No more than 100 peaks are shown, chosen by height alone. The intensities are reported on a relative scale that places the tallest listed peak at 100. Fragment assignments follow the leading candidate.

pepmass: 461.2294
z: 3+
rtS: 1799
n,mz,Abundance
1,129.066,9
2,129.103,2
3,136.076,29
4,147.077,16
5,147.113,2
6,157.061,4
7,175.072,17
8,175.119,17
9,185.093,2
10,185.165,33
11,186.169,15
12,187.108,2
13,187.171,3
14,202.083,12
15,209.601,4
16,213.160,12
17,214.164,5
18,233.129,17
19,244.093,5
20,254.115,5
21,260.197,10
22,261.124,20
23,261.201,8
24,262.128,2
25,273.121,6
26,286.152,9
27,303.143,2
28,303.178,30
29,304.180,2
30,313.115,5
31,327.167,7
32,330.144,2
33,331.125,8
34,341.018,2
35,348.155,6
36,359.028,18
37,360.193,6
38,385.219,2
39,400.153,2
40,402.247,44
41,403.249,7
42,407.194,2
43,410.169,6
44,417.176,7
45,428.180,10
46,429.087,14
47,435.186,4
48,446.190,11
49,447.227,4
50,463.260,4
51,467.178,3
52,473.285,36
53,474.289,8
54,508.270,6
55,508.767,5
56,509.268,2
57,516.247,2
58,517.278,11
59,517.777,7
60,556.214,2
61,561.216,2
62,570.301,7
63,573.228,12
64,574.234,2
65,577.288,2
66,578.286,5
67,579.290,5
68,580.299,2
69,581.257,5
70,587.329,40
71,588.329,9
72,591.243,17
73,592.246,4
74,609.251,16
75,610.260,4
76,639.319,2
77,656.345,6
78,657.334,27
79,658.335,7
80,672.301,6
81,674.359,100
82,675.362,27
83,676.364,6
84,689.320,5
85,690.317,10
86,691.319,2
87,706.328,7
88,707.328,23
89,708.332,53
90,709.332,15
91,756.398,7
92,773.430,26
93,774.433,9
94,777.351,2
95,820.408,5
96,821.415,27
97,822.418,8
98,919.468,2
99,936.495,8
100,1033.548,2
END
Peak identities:
mz,ion
175.119,y1 +R
303.178,y2 +Q
402.247,y3 +V
473.285,y4 +A
587.329,y5 +N
674.359,y6 +S
773.430,y7 +V
936.495,y8 +Y
1033.548,y9 +P
517.278,y9²⁺
175.072,b2 +SS
446.190,b5 +SSP
609.251,b6 +Y
286.152,y2-NH3
385.219,y3-NH3
570.301,y5-NH3
656.345,y6-H2O
657.334,y6-NH3
756.398,y7-NH3
919.468,y8-NH3
508.270,y9-H2O²⁺
639.319,y12-NH3²⁺
157.061,b2-H2O
244.093,b3-H2O
331.125,b4-H2O
428.180,b5-H2O
591.243,b6-H2O
690.317,b7-H2O
777.351,b8-H2O
147.077,a2
581.257,a6
185.093,SP internal
187.108,VS internal
202.083,SN internal
233.129,PY-CO internal
261.124,PY internal
273.121,SNA internal
330.144,SPY-H2O internal
348.155,SPY internal
360.193,PYV internal
435.186,SSPY internal
447.227,SPYV internal
136.076,immonium Y
262.128,PY internal isotope
304.180,y2 isotope
403.249,y3 isotope
474.289,y4 isotope
508.767,y9-H2O²⁺ isotope
509.268,y9-H2O²⁺ 2nd isotope
517.777,y9²⁺ isotope
588.329,y5 isotope
592.246,b6-H2O isotope
610.260,b6 isotope
658.335,y6-NH3 isotope
675.362,y6 isotope
676.364,y6 2nd isotope
691.319,b7-H2O isotope
774.433,y7 isotope
Top candidate: SSSSPYVSNAVQR [99%]
PTMs: none | Molecular formula: C57H92N18O22 | Protein match: Angiopoietin-2 (ANGPT2, O15123) | Protein positions: 55-67 | Organism: Homo sapiens

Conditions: Sample: Homo sapiens. Protease: trypsin. Fragmented by HCD.